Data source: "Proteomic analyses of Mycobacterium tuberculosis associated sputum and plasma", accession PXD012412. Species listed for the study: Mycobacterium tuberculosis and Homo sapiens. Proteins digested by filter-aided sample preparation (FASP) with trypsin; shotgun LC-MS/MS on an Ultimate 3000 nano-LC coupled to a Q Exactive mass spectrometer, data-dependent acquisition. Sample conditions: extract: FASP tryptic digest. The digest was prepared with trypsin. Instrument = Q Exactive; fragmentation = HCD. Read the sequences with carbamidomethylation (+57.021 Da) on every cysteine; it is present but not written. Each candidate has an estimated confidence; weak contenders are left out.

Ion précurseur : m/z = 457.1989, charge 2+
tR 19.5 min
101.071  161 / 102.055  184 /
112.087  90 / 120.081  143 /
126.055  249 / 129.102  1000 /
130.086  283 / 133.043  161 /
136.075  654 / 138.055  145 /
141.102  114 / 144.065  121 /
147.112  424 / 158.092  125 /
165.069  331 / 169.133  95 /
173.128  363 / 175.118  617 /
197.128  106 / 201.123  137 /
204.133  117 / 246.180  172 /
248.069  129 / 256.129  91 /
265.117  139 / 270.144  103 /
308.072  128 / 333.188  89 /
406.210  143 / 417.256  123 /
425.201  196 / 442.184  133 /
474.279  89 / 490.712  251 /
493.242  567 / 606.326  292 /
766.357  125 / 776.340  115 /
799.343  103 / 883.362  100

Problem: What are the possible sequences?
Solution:
  M[+15.9949]CLSCVK, confident

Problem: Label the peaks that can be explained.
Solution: y1-H2O at 129.102, y1-NH3 at 130.086, immonium C(cam) at 133.043, y1 at 147.112, y2 at 246.180, b2 at 308.072, y3 at 406.210, p-CH4SO(2+) at 425.201, y4 at 493.242, y5 at 606.326, y6 at 766.357

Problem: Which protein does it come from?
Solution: Interleukin-1 receptor antagonist protein (IL1RN, P18510, Homo sapiens), residues 90 to 96.

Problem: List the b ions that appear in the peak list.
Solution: b2.